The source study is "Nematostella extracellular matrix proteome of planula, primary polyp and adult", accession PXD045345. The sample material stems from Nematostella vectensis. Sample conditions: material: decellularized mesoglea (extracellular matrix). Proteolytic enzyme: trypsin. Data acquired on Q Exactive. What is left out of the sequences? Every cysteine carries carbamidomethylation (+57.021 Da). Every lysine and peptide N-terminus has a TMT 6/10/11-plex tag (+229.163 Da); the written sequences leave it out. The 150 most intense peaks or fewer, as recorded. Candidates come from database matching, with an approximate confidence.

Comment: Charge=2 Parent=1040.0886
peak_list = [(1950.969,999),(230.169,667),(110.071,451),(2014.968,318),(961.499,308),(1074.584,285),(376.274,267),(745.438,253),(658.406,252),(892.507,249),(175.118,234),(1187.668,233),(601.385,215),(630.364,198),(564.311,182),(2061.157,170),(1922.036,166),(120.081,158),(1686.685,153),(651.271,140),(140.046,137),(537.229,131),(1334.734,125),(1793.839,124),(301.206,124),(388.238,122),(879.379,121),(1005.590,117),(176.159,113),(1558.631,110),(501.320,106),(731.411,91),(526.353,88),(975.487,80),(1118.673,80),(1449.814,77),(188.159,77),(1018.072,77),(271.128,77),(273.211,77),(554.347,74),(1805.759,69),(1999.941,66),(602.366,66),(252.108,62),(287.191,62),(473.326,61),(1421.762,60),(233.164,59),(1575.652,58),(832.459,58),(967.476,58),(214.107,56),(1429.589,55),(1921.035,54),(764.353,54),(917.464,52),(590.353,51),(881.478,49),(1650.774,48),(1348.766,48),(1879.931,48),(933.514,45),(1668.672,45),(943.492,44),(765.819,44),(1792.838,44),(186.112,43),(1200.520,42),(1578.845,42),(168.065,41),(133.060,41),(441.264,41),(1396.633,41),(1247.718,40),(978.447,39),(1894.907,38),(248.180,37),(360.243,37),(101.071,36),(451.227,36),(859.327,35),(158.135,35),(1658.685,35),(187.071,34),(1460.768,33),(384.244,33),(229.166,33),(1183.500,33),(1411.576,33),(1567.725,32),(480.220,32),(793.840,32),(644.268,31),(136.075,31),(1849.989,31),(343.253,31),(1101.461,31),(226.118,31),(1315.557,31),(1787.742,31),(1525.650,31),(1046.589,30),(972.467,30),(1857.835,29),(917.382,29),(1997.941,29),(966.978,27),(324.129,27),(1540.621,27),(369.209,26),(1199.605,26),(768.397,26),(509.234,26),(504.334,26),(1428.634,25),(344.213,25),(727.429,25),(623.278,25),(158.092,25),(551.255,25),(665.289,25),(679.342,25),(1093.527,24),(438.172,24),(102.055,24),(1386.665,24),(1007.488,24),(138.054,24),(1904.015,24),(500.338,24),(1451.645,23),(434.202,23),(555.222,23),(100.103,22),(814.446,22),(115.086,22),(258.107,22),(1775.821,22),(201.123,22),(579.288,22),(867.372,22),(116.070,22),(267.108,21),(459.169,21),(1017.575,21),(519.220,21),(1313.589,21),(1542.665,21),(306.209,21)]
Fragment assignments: {"376.27": "y1 +K", "504.33": "y2 +Q", "601.39": "y3 +P", "658.41": "y4 +G", "745.44": "y5 +S", "892.51": "y6 +F", "1005.59": "y7 +L", "1118.67": "y8 +L", "1247.72": "y9 +E", "1348.77": "y10 +T", "1449.81": "y11 +T", "1578.85": "y12 +E", "287.19": "b1 +G", "388.24": "b2 +T", "501.32": "b3 +L", "630.36": "b4 +E", "731.41": "b5 +T", "832.46": "b6 +T", "961.50": "b7 +E", "1074.58": "b8 +L", "1187.67": "b9 +L", "1334.73": "b10 +F", "1421.76": "b11 +S", "727.43": "y5-H2O", "814.45": "b6-H2O", "943.49": "b7-H2O", "1460.77": "b12-H2O", "360.24": "a2", "473.33": "a3", "602.37": "a4", "1046.59": "a8", "101.07": "immonium Q", "102.06": "immonium E", "120.08": "immonium F", "230.17": "intact tag"}
Candidates:
1. GTLETTELLFSGPQK [high]
Modifications: only the fixed ones
Mass error: -1.9 ppm
Backbone bonds with an ion: 14 of 14
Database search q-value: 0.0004
Protein's organism: Nematostella vectensis
Residues whose order the peaks leave open: none